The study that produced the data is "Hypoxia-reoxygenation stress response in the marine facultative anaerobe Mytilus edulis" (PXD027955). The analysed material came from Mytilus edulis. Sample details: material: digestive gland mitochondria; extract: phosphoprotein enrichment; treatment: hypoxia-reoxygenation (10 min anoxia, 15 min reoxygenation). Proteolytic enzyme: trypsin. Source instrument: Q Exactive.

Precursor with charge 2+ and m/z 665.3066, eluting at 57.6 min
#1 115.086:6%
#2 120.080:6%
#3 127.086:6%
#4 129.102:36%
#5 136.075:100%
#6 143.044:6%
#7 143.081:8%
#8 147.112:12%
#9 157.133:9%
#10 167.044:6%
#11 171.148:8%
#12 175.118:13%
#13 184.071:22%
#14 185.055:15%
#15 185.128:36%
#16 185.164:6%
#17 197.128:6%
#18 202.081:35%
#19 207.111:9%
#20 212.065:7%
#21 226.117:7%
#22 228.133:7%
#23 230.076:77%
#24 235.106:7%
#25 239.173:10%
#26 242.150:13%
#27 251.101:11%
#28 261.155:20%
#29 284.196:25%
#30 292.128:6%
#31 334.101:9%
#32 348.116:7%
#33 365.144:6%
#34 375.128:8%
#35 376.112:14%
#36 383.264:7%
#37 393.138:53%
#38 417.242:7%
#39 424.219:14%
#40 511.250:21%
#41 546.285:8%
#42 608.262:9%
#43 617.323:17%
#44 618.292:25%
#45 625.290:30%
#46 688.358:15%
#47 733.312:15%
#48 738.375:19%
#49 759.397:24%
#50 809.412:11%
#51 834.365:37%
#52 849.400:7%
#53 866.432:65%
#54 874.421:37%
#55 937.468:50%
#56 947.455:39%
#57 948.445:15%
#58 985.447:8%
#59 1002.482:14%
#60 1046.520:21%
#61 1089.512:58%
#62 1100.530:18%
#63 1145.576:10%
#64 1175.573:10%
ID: NDYAGAINSYNK
Confidence: 99%
Chemical formula: C57H84N16O21
Theoretical neutral mass: 1328.5997 Da
Matched intensity: 56%
Bonds covered: 10 of 11
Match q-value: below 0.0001
Protein: peptidylprolyl isomerase (MEDL_14787, A0A8S3QSY8)
Measured neutral mass: 1328.599 Da
Stretches of unproven order: N1-D2
Fragment annotation:
immonium Y	136.08
b2+	230.08
y8+	866.43
b3+	393.14
y9+	937.47
internal-AI	185.13
y1-H2O+	129.10
a2+	202.08
y5+	625.29
y4+	511.25
y2+	261.16
y6+	738.38
y10+	1100.53
y3+	424.22
b3-NH3+	376.11
y1+	147.11
y7+	809.41
internal-SY	251.10
internal-AI-CO	157.13
internal-YA-CO	207.11
y5-NH3+	608.26
b3-H2O+	375.13
internal-IN	228.13
internal-YA	235.11
b2-H2O+	212.07
y8-NH3+	849.40
internal-YAG	292.13
a3+	365.14
Apparently also in the isolation window: AAVSQDAAAELER [z=2] - b2+ 143.08, y1+ 175.12, b3+ 242.15, y3+ 417.24, y4+ 546.29, y5+ 617.32, y6+ 688.36, y7+ 759.40, y8+ 874.42, y9+ 1002.48, y10+ 1089.51